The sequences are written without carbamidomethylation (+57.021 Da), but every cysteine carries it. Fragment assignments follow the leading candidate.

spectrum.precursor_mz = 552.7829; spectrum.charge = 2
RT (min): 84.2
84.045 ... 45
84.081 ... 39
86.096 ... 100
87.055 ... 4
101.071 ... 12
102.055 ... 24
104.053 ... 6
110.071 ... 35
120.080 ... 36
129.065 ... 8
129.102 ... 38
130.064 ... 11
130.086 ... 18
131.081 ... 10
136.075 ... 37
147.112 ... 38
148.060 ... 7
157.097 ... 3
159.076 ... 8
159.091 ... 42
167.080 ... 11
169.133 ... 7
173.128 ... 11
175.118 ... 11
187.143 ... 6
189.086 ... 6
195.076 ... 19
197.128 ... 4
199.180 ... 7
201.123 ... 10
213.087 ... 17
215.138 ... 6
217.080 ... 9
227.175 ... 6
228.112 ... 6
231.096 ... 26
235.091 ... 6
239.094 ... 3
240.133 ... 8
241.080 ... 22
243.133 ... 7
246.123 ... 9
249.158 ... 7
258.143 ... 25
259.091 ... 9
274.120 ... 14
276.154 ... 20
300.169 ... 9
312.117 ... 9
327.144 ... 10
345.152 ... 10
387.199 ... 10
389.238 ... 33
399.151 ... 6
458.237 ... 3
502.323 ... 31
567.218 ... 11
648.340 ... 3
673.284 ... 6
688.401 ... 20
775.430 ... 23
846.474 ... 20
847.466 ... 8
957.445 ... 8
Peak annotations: 86.096 is Imm-L/I | 84.045 is Imm-E-H2O | 159.091 is Imm-W | 84.081 is Imm-K-NH3 | 147.112 is y1 | 129.102 is y1-H2O | 389.238 is y3 | 502.323 is y4 | 231.096 is a2 | 258.143 is y2-H2O | 102.055 is a1 | 775.430 is y6 | 241.080 is b2-H2O | 276.154 is y2 | 688.401 is y5 | 846.474 is y7 | 130.086 is y1-NH3 | 274.120 is internal SW | 131.081 is internal AS-CO | 327.144 is internal ASW-H2O | 387.199 is internal SWL | 345.152 is internal ASW | 300.169 is internal WL | 259.091 is b2 | 312.117 is b3-H2O | 246.123 is internal SW-CO | 159.076 is internal AS | 199.180 is internal LL-CO | 243.133 is internal LE | 227.175 is internal LL | 215.138 is internal LE-CO | 399.151 is b4-H2O | 458.237 is internal ASWL
Peptide call: EEASWLLEK
How sure: 99%
Could also be: nothing close
Mods: none
Chemical formula: C50H77N11O17
Precursor error: +1.2 ppm
Share of listed intensity explained: 68%
Backbone bonds with an ion: 7 of 8
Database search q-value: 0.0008

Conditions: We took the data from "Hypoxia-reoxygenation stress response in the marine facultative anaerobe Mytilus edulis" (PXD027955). Biological source: Mytilus edulis. Sample conditions: material: digestive gland mitochondria; extract: phosphoprotein enrichment; treatment: hypoxia-reoxygenation (10 min anoxia, 15 min reoxygenation). The protease used was trypsin. Instrument of acquisition: Q Exactive.